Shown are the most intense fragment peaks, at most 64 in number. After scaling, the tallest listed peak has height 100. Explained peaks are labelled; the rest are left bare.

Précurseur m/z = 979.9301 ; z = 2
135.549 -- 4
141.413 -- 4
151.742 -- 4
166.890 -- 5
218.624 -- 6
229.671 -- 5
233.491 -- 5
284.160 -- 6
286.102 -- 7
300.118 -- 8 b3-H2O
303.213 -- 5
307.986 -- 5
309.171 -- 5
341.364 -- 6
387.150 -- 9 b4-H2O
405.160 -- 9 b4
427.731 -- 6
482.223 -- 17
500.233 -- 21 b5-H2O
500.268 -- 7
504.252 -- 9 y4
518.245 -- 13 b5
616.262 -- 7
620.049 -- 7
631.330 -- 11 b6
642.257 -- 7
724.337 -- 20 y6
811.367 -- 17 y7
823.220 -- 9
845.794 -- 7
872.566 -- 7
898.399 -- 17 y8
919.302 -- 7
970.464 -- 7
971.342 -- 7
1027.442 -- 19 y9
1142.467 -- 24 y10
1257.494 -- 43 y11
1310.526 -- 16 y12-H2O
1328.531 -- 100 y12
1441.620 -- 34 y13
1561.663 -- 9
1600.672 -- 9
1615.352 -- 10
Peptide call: TSESLIADDESSGYNNTR
Reliability: 0.99
Chemical formula: C78H123N23O36; Theoretical neutral mass: 1957.8501 Da; Error: -2.3 ppm; Measured neutral mass: 1957.846 Da; Residues the ladder does not order: T1-S4, G13-Y14, N15-R18

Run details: The biological source of the sample is Staphylococcus aureus. Experimental condition: extract: insoluble protein fraction, trypsin digest. Cleaved with trypsin. Instrument = Q Exactive.